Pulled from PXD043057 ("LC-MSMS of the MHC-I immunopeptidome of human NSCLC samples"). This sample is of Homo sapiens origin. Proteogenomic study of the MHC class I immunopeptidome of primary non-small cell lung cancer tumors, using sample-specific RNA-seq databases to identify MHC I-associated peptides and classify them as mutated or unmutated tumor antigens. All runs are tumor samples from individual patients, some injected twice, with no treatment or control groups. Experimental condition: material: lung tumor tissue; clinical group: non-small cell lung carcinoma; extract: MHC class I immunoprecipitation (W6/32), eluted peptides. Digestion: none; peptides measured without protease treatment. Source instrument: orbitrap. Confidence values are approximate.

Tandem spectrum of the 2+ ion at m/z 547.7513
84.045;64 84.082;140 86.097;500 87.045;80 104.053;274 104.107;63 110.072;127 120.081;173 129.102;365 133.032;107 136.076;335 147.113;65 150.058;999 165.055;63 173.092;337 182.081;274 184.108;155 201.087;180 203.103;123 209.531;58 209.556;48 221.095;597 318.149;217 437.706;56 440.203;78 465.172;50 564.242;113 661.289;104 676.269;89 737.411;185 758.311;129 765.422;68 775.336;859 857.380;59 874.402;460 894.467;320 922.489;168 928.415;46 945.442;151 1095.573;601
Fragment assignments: y1 (150.06); y2 (221.10); b6 (676.27); b7 (775.34); b8 (874.40); b8^2+ (437.71); b9 (945.44); b7-NH3 (758.31); b8-NH3 (857.38); b9-NH3 (928.42); a2 (184.11); internal PDHD (465.17); internal PDHDV (564.24); internal PPDHDV (661.29); immonium M (104.05); immonium H (110.07)
Best hit: NPPDHDVVAM [90%]
Formula: C46H71N13O16S; Calculated monoisotopic mass: 1093.4862 Da; Precursor mass error: +1.6 ppm; Explained intensity: 48%; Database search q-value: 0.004; Species: Homo sapiens; Precursor neutral mass: 1093.488 Da